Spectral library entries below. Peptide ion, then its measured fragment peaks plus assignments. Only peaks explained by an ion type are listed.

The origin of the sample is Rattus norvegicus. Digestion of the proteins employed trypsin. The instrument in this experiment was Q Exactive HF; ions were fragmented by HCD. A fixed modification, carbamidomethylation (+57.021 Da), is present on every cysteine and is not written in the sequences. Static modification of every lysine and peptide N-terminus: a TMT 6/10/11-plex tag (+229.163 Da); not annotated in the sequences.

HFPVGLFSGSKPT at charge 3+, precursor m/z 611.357
#1 110.0718(0.367) (immonium H)
#2 120.0812(0.963) (immonium F)
#3 217.1184(0.628) (y2)
#4 230.1707(1.000) (cleaved tag)
#5 257.6519(0.136) (b2++)
#6 306.1792(0.150) (b3++)
#7 355.7134(0.125) (b4++)
#8 367.2294(0.317) (b1)
#9 384.2237(0.605) (b5++)
#10 440.7667(0.136) (b6++)
#11 502.3217(0.161) (int. GSK)
#12 514.2983(0.926) (b2)
#13 589.3513(0.283) (int. SGSK)
#14 710.4211(0.148) (b4)
#15 718.4311(0.349) (y5)
#16 767.4418(0.568) (b5)
#17 805.4651(0.468) (y6)
#18 852.5349(0.146) (a6)
#19 880.5305(0.241) (b6)
#20 952.5319(0.171) (y7)
Reliability: almost certain

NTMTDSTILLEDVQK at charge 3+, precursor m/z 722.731
#1 199.1808(0.127) (int. IL-CO)
#2 217.0826(0.084) (int. TD)
#3 227.1758(0.204) (int. IL)
#4 230.1707(0.475) (cleaved tag)
#5 243.1349(0.090) (int. LE)
#6 358.1601(0.088) (int. LED)
#7 376.2762(1.000) (y1)
#8 487.3082(0.191) (y2-NH3)
#9 504.3352(0.946) (y2)
#10 576.3011(0.166) (b3)
#11 603.4056(0.401) (y3)
#12 677.3447(0.106) (b4)
#13 718.4323(0.572) (y4)
#14 792.3807(0.279) (b5)
#15 847.4766(0.622) (y5)
#16 861.4025(0.090) (b6-H2O)
#17 879.4152(0.138) (b6)
#18 960.5603(0.259) (y6)
#19 962.4388(0.560) (b7-H2O)
#20 980.4587(0.617) (b7)
#21 1073.6481(0.109) (y7)
#22 1075.5298(0.084) (b8-H2O)
#23 1093.5411(0.491) (b8)
#24 1206.6115(0.194) (b9)
Reliability: almost certain